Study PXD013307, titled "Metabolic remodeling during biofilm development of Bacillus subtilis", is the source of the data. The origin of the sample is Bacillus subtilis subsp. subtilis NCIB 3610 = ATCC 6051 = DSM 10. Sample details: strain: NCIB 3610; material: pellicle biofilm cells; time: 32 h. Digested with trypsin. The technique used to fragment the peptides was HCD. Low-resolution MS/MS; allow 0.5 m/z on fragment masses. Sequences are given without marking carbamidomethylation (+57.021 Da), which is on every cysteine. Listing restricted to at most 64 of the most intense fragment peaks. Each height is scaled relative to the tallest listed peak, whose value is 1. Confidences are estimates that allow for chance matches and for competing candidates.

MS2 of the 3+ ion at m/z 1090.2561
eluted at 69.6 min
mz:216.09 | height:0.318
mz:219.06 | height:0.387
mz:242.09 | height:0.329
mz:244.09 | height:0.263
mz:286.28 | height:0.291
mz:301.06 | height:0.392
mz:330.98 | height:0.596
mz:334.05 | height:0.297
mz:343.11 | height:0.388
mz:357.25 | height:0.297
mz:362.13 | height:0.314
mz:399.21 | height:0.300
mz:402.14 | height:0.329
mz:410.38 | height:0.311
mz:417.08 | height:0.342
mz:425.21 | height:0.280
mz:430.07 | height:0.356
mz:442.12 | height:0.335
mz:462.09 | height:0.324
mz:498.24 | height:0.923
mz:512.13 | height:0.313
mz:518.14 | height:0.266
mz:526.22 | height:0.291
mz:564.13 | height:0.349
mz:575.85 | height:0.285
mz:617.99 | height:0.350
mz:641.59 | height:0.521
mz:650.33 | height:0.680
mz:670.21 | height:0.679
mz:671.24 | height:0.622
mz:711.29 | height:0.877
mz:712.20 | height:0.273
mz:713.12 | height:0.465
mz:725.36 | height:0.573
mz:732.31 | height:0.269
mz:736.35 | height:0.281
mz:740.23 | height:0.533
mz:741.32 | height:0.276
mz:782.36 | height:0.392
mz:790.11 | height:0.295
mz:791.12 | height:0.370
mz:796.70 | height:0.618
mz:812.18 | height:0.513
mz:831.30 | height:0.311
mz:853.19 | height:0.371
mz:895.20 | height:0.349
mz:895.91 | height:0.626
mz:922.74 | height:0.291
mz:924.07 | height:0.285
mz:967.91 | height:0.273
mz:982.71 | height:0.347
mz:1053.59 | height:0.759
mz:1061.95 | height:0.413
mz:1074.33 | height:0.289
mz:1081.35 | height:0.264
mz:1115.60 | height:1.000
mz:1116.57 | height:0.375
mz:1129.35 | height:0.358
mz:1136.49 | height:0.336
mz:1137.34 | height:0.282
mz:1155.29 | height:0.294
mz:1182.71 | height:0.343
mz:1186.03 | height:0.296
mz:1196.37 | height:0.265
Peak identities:
402.14	y3 +LNR
711.29	y6 +PLV
782.36	y7 +A
1115.60	y10 +GYL
922.74	y17^2
736.35	y20^3 +DFT
1186.03	y21^2 +Y
242.09	b2 +KL
343.11	b3 +T
442.12	b4 +V
670.21	b6 +LD
812.18	b8 +AA
425.21	b4-NH3
712.20	y6 M+1
1116.57	y10 M+1
Putative peptide: KLTVLDAASYDFTAIDDSVKGYLAPLVLNR (probable)
Modified residues: none
Molecular formula: C149H238N36O46
Intensity explained: 26%
Backbone bonds with an ion: 12 of 29